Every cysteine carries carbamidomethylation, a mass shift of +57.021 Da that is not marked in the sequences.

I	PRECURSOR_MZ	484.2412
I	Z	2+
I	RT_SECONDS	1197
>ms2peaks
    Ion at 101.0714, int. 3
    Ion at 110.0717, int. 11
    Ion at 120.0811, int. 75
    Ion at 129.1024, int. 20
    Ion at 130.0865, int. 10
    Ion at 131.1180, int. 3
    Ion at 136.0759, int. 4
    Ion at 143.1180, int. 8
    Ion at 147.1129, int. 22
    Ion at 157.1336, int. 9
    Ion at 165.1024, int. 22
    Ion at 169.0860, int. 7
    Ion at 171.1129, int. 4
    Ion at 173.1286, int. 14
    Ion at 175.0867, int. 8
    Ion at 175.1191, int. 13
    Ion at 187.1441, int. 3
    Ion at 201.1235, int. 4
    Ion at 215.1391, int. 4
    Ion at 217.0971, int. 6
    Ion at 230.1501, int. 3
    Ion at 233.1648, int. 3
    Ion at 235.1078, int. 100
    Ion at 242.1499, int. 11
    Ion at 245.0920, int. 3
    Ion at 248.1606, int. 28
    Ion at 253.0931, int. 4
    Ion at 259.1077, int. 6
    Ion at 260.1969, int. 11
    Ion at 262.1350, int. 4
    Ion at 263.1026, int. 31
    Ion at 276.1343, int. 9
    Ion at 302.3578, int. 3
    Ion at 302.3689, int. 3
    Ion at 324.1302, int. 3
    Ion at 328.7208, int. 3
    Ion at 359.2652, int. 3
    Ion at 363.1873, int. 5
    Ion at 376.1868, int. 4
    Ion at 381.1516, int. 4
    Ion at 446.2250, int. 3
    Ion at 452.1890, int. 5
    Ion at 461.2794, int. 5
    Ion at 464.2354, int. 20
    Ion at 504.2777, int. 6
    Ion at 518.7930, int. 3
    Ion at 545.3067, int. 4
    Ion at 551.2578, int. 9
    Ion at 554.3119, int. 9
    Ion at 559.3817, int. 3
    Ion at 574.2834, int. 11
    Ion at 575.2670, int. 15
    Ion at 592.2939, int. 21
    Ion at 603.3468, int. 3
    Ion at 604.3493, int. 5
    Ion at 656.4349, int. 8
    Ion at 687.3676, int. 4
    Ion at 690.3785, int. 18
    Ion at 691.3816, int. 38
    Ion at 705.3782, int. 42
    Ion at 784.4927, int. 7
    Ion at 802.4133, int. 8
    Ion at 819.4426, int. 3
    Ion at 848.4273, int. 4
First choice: DFLQTDTK (prob. 0.99)
Modified residues: none
Calculated mass: 966.4658 Da
Intensity explained: 58%
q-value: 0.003
From protein: DNA-directed RNA polymerase subunit beta (rpoB, O86094)
Protein positions: 44-51
Species: Legionella pneumophila
Order not fixed by the main ion series: D1-F2
Peak labels: 235.1078: a2 | 120.0811: immonium F | 705.3782: y6 | 263.1026: b2 | 248.1606: y2 | 147.1129: y1 | 592.2939: y5 | 464.2354: y4 | 129.1024: y1-H2O | 575.2670: y5-NH3 | 242.1499: int(LQ) | 574.2834: y5-H2O | 130.0865: y1-NH3 | 363.1873: y3 | 687.3676: y6-H2O | 376.1868: b3 | 446.2250: y4-H2O | 230.1501: y2-H2O | 101.0714: immonium Q | 245.0920: b2-H2O

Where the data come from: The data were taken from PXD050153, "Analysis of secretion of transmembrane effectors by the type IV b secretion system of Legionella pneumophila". The analysed material came from Legionella pneumophila. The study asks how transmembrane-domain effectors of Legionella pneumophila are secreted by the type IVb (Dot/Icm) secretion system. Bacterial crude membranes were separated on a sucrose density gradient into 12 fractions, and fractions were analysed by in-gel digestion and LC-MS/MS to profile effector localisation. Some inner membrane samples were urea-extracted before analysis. The digestion used trypsin. Fragmentation was carried out by HCD, with Q Exactive as the instrument.